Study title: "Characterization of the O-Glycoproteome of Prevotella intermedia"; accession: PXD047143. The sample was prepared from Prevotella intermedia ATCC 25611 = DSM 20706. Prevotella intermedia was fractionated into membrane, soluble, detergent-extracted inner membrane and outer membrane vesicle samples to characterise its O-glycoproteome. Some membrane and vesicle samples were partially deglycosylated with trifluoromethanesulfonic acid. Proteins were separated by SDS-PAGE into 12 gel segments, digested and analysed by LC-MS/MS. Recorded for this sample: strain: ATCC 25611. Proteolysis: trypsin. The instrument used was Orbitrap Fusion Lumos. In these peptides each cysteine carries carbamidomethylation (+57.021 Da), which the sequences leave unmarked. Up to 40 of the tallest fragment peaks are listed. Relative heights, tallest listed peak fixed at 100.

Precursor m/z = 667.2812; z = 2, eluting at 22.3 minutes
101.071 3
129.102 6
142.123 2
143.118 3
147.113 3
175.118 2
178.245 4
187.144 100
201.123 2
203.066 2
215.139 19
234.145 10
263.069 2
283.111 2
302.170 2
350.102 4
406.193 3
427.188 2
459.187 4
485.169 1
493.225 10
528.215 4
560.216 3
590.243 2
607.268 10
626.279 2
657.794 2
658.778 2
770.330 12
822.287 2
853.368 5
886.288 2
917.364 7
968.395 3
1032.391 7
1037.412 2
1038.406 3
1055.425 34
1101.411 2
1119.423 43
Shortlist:
1. TISDM(ox)YNSGDSK	firm, 99%
PTMs: oxidation on M5
Elemental formula: C53H84N14O24S
Precursor mass error: -1.9 ppm
Share of listed intensity explained: 90%
Backbone bonds with an ion: 9 of 11
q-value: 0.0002
Stretches of unproven order: T1-I2, G9-D10
Assignments:
101.071 3 ?
129.102 6 y1-H2O
142.123 2 ?
143.118 3 ?
147.113 3 y1
175.118 2 ?
178.245 4 ?
187.144 100 a2
201.123 2 int IS
203.066 2 int SD
215.139 19 b2
234.145 10 y2
263.069 2 int DM(ox)
283.111 2 ?
302.170 2 b3
350.102 4 int SDM(ox)
406.193 3 y4
427.188 2 y8-CH4SO++
459.187 4 y8++
485.169 1 ?
493.225 10 y5
528.215 4 y10-CH4SO++
560.216 3 y10++
590.243 2 y6-NH3
607.268 10 y6
626.279 2 ?
657.794 2 ?
658.778 2 ?
770.330 12 y7
822.287 2 ?
853.368 5 y8-CH4SO
886.288 2 ?
917.364 7 y8
968.395 3 y9-CH4SO
1032.391 7 y9
1037.412 2 ?
1038.406 3 ?
1055.425 34 y10-CH4SO
1101.411 2 y10-H2O
1119.423 43 y10